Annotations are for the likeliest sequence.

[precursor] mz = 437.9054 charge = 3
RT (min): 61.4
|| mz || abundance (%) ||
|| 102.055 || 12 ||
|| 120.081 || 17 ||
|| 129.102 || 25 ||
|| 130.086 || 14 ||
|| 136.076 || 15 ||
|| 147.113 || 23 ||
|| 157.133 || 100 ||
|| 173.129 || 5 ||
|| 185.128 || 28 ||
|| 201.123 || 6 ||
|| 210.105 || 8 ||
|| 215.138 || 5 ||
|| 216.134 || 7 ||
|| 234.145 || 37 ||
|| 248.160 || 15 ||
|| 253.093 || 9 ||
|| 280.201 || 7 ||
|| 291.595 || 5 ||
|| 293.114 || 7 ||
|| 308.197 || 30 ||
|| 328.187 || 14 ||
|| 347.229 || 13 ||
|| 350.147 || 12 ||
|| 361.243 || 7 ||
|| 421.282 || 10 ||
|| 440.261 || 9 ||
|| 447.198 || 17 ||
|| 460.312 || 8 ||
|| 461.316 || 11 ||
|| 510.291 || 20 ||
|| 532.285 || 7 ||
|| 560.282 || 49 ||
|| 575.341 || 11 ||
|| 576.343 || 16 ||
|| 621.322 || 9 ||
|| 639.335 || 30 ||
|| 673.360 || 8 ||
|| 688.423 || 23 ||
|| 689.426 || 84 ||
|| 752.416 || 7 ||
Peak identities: 147.113 y1 +K; 234.145 y2 +S; 347.229 y3 +L; 510.291 y4 +Y; 639.335 y5 +E; 752.416 y6 +I; 253.093 b2 +DH; 350.147 b3 +P; 447.198 b4 +P; 560.282 b5 +L; 673.360 b6 +I; 129.102 y1-H2O; 130.086 y1-NH3; 216.134 y2-H2O; 621.322 y5-H2O; 532.285 a5; 308.197 int PPL; 421.282 int PPLI; 102.055 Imm-E; 136.076 Imm-Y
Best match: DHPPLIEYLSK
Match confidence: 90%
Close rivals: n/a
PTMs: none
Molecular formula: C61H94N14O18
Mass error: +5.6 ppm
Intensity explained: 48%
Cleavages seen: 9 of 10
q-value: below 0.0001
From protein: Lipase maturation factor (100118584, A0A7M7HA50)
Residues: 579-589
Species: Nasonia vitripennis
Observed mass: 1310.694 Da

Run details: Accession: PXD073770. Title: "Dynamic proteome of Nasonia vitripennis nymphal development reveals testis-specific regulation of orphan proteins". In terms of species, the sample is from Nasonia vitripennis. Enzyme used for proteolysis: trypsin. Spectrometer: Q Exactive HF.